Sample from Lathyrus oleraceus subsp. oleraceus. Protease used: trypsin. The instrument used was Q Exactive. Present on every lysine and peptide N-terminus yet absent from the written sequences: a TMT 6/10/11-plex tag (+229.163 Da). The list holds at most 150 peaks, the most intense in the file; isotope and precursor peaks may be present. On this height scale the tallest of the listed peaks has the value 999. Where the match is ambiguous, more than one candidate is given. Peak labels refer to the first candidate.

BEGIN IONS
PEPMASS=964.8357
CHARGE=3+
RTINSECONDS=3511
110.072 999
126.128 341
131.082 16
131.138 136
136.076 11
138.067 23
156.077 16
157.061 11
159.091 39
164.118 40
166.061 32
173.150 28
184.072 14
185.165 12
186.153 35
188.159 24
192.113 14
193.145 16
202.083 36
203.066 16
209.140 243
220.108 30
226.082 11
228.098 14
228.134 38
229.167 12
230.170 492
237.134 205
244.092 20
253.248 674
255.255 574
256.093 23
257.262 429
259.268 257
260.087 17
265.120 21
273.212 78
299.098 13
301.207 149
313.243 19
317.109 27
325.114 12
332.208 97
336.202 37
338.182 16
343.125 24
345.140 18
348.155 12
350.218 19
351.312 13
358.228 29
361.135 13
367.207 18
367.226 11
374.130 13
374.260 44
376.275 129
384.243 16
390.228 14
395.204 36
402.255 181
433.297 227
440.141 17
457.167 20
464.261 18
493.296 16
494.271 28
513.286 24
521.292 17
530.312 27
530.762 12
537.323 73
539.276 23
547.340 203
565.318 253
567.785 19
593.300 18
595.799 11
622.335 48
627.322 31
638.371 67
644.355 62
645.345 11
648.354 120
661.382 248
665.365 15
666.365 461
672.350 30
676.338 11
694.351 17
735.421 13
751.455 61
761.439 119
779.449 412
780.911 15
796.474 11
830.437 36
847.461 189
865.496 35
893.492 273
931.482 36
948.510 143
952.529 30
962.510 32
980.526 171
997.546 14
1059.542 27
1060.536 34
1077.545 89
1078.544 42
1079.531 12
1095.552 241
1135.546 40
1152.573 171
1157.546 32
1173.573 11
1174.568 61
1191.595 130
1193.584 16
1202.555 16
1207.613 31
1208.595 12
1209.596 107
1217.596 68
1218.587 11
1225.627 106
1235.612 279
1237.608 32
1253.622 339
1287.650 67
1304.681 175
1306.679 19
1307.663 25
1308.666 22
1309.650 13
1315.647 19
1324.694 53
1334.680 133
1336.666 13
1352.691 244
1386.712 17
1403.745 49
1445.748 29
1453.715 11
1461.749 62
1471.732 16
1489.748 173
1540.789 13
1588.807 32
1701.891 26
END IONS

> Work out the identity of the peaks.
y(1) +K = 376.275; y(2) +G = 433.297; y(3) +N = 547.340; y(4) +N = 661.382; y(5) +W = 847.461; y(6) +T = 948.510; y(7) +E = 1077.545; y(7)++ = 539.276; y(8) +N = 1191.595; y(9) +L = 1304.681; y(10) +V = 1403.745; b(1) +A = 301.207; b(2) +T = 402.255; b(3) +Y = 565.318; b(4) +T = 666.365; b(5) +L = 779.449; b(6) +N = 893.492; b(7) +S = 980.526; b(8) +D = 1095.552; b(9) +G = 1152.573; b(10) +T = 1253.622; b(11) +V = 1352.691; b(12) +H = 1489.748; b(13) +V = 1588.807; b(14) +L = 1701.891; b(19)++ = 1173.573; y(3)-NH3 = 530.312; y(4)-NH3 = 644.355; y(5)-NH3 = 830.437; y(6)-NH3 = 931.482; y(7)-H2O = 1059.542; y(7)-NH3++ = 530.762; y(8)-NH3 = 1174.568; y(9)-NH3 = 1287.650; y(10)-NH3 = 1386.712; y(20)-NH3++ = 1237.608; b(2)-H2O = 384.243; b(4)-H2O = 648.354; b(5)-H2O = 761.439; b(7)-H2O = 962.510; b(9)-NH3 = 1135.546; b(10)-H2O = 1235.612; b(11)-H2O = 1334.680; b(12)-H2O = 1471.732; a(1) = 273.212; a(2) = 374.260; a(3) = 537.323; a(4) = 638.371; a(5) = 751.455; a(6) = 865.496; a(7) = 952.529; a(10) = 1225.627; a(11) = 1324.694; a(12) = 1461.749; NS-H2O internal = 184.072; NS internal = 202.083; SD internal = 203.066; VH-CO internal = 209.140; NE-H2O internal = 226.082; LN internal = 228.134; VH internal = 237.134; NE internal = 244.092; SDG internal = 260.087; TY internal = 265.120; NSD-H2O internal = 299.098; NSD internal = 317.109; VHV internal = 336.202; TVH internal = 338.182; NET internal = 345.140; HVL internal = 350.218; SDGT internal = 361.135; NSDG internal = 374.130; GTVH internal = 395.204; HVLN internal = 464.261; immonium H = 110.072; immonium Y = 136.076; immonium W = 159.091; tag ion = 230.170; tag reporter = 126.128; tag reporter = 131.138; y(7) isotope = 1078.544

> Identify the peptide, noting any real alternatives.
ATYTLNSDGTVHVLNETWNNGK (99%)

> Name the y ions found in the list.
y1, y2, y3, y4, y5, y6, y7, y8, y9 and y10.

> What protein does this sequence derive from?
Lipocalin/cytosolic fatty-acid binding domain-containing protein (KIW84_040232, A0A9D4X6Z1, Pisum sativum), residues 44 to 65.

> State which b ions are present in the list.
b1, b2, b3, b4, b5, b6, b7, b8, b9, b10, b11, b12, b13, b14 and b19.

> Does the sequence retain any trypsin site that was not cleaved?
Missed cleavages: none.